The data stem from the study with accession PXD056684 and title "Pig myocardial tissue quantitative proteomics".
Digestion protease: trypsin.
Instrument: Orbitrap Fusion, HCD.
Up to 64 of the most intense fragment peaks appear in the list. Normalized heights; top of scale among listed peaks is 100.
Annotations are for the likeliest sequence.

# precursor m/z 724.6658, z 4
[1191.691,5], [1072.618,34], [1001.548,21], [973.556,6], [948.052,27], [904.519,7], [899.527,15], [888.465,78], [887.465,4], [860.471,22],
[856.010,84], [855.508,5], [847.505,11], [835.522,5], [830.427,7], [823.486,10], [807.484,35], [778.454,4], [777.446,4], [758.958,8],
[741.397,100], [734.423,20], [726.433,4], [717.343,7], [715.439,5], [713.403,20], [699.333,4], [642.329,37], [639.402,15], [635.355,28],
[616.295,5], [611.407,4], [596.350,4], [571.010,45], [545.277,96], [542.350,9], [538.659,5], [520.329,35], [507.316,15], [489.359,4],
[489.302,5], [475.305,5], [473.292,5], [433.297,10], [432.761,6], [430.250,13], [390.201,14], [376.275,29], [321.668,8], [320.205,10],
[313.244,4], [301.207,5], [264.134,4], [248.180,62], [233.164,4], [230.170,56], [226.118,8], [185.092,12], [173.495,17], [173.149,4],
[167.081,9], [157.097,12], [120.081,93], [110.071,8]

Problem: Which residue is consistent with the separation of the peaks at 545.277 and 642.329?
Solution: Subtraction gives 97.052, which matches the residue mass of proline (P) (97.053).

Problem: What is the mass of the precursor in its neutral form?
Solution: The m/z less the proton mass (1.00728), all multiplied by 4, is 2894.634 Da.

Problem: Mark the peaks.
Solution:
376.275	y1
433.297	y2
520.329	y3
635.355	y4
734.423	y5
847.505	y6
1072.618	y8
715.439	y9^2
758.958	y10^2
807.484	y11^2
538.659	y11^3
856.010	y12^2
571.010	y12^3
899.527	y13^2
948.052	y14^2
301.207	b1
430.250	b2
545.277	b3
642.329	b4
741.397	b5
888.465	b6
1001.548	b7
713.403	a5
860.471	a6
973.556	a7
157.097	internal PS-CO
167.081	internal PS-H2O
185.092	internal PS
226.118	internal PQ
542.350	internal PSK[+229.1629]
639.402	internal PPSK[+229.1629]
823.486	internal PSPPSK[+229.1629]
120.081	immonium F
230.170	tag ion

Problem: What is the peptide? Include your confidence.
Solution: [+229.1629]-AEDPVFLPSPPSK[+229.1629]PQIVDSGK[+229.1629]
P(correct): 99%

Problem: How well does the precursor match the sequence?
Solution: Taking 724.6663 as the calculated m/z, the error equals -0.7 ppm.

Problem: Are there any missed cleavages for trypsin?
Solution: Zero missed sites.

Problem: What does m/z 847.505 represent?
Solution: Ion: y6. m/z: 847.505. Corresponds to the last 6 residues (IVDSGK), charge 1+.